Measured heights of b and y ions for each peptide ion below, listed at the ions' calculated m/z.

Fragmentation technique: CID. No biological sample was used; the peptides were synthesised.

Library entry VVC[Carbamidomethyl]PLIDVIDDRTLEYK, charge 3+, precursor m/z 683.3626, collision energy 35
310.176 [2] "y2"
359.175 [7] "b3"
462.743 [2] "y7(2+)"
626.333 [2] "y10(2+)"
740.388 [2] "y12(2+)"
796.930 [1] "y13(2+)"
797.423 [1] "b7"
845.457 [76] "y14(2+)"
869.956 [1] "b15(2+)"
925.472 [100] "y15(2+)"
975.006 [3] "y16(2+)"

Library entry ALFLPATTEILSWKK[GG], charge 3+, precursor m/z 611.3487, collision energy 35
185.128 [5] "b2"
261.156 [2] "y1"
332.197 [11] "b3"
445.281 [6] "b4"
575.330 [2] "y3"
662.362 [3] "y4"
694.383 [46] "y11(2+)"
750.925 [35] "y12(2+)"
775.446 [1] "y5"
815.466 [1] "b8"
824.459 [100] "y13(2+)"

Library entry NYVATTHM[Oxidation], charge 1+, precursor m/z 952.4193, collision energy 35
278.114 [1] "b2"
303.112 [31] "y2"
377.182 [6] "b3"
404.160 [22] "y3"
448.219 [8] "b4"
505.208 [30] "y4"
549.267 [4] "b5"
576.245 [41] "y5"
650.314 [9] "b6"
675.313 [31] "y6"
787.373 [100] "b7"
838.376 [8] "y7"

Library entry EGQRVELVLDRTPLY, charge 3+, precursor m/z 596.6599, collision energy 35
182.081 [4] "y1"
392.218 [8] "y3"
406.717 [3] "b7(2+)"
439.243 [6] "y7(2+)"
456.251 [10] "b8(2+)"
488.777 [2] "y8(2+)"
493.266 [4] "y4"
512.793 [9] "b9(2+)"
545.319 [1] "y9(2+)"
570.299 [2] "b5"
648.357 [6] "b11(2+)"
649.367 [2] "y5"
699.342 [19] "b6"
764.394 [14] "y6"
803.949 [100] "b14(2+)"
812.426 [3] "b7"
877.478 [11] "y7"
911.495 [4] "b8"

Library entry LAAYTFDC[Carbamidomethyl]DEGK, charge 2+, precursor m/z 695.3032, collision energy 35
204.134 [2] "y2"
256.166 [11] "b3"
333.177 [4] "y3"
419.229 [12] "b4"
435.669 [2] "y7(2+)"
448.204 [7] "y4"
486.192 [5] "y8(2+)"
520.277 [10] "b5"
567.724 [6] "y9(2+)"
603.243 [26] "y10(2+)"
608.234 [19] "y5"
638.761 [4] "y11(2+)"
667.345 [21] "b6"
723.261 [37] "y6"
782.372 [9] "b7"
870.330 [64] "y7"
942.403 [5] "b8"
971.378 [100] "y8"
1057.430 [6] "b9"
1134.441 [37] "y9"
1186.472 [10] "b10"
1205.478 [33] "y10"
1243.494 [5] "b11"
1276.515 [3] "y11"

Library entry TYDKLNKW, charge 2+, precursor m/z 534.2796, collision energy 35
205.097 [51] "y1"
265.118 [28] "b2"
333.192 [19] "y2"
344.711 [6] "y5(2+)"
380.145 [23] "b3"
402.224 [30] "y6(2+)"
432.235 [49] "b7(2+)"
447.235 [17] "y3"
483.756 [23] "y7(2+)"
508.240 [51] "b4"
560.319 [28] "y4"
621.324 [28] "b5"
688.414 [40] "y5"
735.367 [34] "b6"
803.441 [100] "y6"
863.462 [100] "b7"

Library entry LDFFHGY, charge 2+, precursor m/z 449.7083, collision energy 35
182.081 [2] "y1"
229.118 [44] "b2"
239.103 [2] "y2"
335.653 [7] "y5(2+)"
376.187 [11] "b3"
393.166 [2] "y6(2+)"
523.255 [16] "b4"
660.314 [3] "b5"
670.298 [100] "y5"
717.336 [2] "b6"
785.325 [26] "y6"

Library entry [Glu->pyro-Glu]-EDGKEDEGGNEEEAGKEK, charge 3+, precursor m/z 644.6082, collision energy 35
266.658 [11] "y5(2+)"
276.155 [21] "y2"
284.088 [9] "b3"
331.179 [6] "y6(2+)"
395.701 [13] "y7(2+)"
404.250 [9] "y3"
412.183 [26] "b4"
421.662 [2] "b8(2+)"
450.173 [6] "b9(2+)"
460.222 [11] "y8(2+)"
461.272 [64] "y4"
507.194 [6] "b10(2+)"
517.243 [23] "y9(2+)"
532.309 [98] "y5"
541.225 [30] "b5"
545.754 [19] "y10(2+)"
571.715 [72] "b11(2+)"
574.265 [77] "y11(2+)"
636.237 [2] "b12(2+)"
638.786 [23] "y12(2+)"
656.252 [68] "b6"
661.352 [85] "y6"
696.300 [62] "y13(2+)"
700.758 [2] "b13(2+)"
736.276 [2] "b14(2+)"
760.821 [77] "y14(2+)"
764.787 [2] "b15(2+)"
785.295 [45] "b7"
790.394 [100] "y7"
824.868 [15] "y15(2+)"
828.835 [4] "b16(2+)"
842.316 [21] "b8"
853.379 [11] "y16(2+)"
893.356 [49] "b17(2+)"
899.338 [28] "b9"
919.437 [26] "y8"
1013.381 [38] "b10"
1033.480 [4] "y9"
1142.423 [28] "b11"
1271.466 [13] "b12"
1400.508 [9] "b13"
1471.546 [2] "b14"
1528.567 [2] "b15"